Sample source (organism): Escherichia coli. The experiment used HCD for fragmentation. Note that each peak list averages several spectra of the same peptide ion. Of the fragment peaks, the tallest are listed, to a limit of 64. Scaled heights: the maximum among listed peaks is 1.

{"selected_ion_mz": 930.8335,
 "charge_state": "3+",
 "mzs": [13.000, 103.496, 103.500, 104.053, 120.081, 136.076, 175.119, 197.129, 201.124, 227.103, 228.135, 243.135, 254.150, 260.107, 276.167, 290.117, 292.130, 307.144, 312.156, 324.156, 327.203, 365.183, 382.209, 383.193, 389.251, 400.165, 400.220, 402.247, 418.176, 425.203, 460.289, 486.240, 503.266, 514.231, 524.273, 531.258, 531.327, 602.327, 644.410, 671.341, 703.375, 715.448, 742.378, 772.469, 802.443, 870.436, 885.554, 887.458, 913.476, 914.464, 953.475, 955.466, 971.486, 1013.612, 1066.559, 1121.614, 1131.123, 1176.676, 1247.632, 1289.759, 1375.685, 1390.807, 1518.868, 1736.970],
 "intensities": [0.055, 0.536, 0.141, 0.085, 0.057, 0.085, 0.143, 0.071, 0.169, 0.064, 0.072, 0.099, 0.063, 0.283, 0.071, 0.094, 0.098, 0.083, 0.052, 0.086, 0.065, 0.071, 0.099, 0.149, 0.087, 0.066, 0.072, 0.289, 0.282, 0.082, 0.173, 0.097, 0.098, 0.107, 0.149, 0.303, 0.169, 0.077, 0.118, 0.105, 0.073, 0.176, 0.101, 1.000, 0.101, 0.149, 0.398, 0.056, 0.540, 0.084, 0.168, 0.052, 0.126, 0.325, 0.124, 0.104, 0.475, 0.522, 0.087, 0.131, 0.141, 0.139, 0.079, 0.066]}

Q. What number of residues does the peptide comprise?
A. 26 residues long.

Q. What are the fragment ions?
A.
772.469 → y8+
1176.676 → y11+
885.554 → y9+
1013.612 → y10+
531.258 → b5+
260.107 → int MQ
418.176 → b4+
715.448 → y7+
460.289 → y4+
201.124 → int TV
531.327 → y5+
524.273 → int PPETV
175.119 → y1+
1390.807 → y13+
1289.759 → y12+
644.410 → y6+
514.231 → b5-NH3+
671.341 → int PPETVF
1121.614 → y21-H2O++
503.266 → a5+
292.130 → int YQ
290.117 → b3+
389.251 → y3+
324.156 → int PPE
136.076 → Imm-Y
104.053 → Imm-M
425.203 → int PPET
1518.868 → y14+
276.167 → y2+
400.165 → b4-H2O+
1736.970 → y16+
327.203 → int ALAA
227.103 → int PE
120.081 → Imm-F
955.466 → b9+

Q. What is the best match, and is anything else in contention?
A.
- SAMQLPPETVFAQTLYQIGALAAITR, probability 0.99

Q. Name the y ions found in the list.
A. y1, y2, y3, y4, y5, y6, y7, y8, y9, y10, y11, y12, y13, y14 and y16.

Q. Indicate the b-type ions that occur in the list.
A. b3, b4, b5 and b9.

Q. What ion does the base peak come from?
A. The peak at m/z 772.469 is assigned to y8+, which represents the last 8 residues (GALAAITR), charge 1+.